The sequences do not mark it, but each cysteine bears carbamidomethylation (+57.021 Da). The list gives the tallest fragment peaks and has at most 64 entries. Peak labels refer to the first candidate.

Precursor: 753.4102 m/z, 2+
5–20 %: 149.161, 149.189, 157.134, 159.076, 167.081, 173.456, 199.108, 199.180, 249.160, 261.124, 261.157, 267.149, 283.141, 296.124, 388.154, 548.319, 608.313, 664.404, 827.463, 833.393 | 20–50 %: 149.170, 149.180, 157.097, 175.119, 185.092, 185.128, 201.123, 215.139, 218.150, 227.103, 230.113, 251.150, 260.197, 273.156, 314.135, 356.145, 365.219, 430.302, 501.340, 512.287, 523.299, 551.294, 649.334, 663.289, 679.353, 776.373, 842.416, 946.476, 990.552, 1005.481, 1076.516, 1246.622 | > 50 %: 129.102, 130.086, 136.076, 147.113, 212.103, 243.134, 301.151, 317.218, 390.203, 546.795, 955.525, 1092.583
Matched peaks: 129.102 y1-H2O | 130.086 y1-NH3 | 136.076 Imm-Y | 147.113 y1 | 157.134 internal AL-CO | 159.076 b2 | 185.128 internal AL | 212.103 b3-H2O | 230.113 b3 | 251.150 internal LH | 260.197 y2 | 273.156 a4 | 283.141 b4-H2O | 301.151 b4 | 317.218 y3 | 430.302 y4 | 501.340 y5 | 523.299 a6 | 546.795 y10^2+ | 551.294 b6 | 608.313 b7 | 664.404 y6 | 679.353 b8 | 827.463 y7 | 842.416 b9 | 955.525 y9 | 1005.481 b10 | 1076.516 b11 | 1092.583 y10 | 1246.622 b13
Ranking:
* GTAALHGAYYALGLK, almost certain
Theoretical neutral mass: 1504.8038 Da
Error: +1.3 ppm
Share of listed intensity explained: 57%
Cleavages seen: 13 of 14
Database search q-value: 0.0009
Species: Fusobacterium nucleatum
Neutral mass: 1504.806 Da
Stretches of unproven order: G1-T2

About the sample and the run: The sample was sourced from Fusobacterium nucleatum subsp. nucleatum ATCC 23726. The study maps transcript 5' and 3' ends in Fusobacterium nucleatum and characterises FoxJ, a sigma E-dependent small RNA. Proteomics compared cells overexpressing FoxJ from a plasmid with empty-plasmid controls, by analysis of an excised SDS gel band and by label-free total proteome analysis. Sample conditions: strain: ATCC 23726; material: cells; genome: NZ_CP028109.1. The sample was digested using trypsin. Run on Orbitrap Fusion, fragmented with HCD.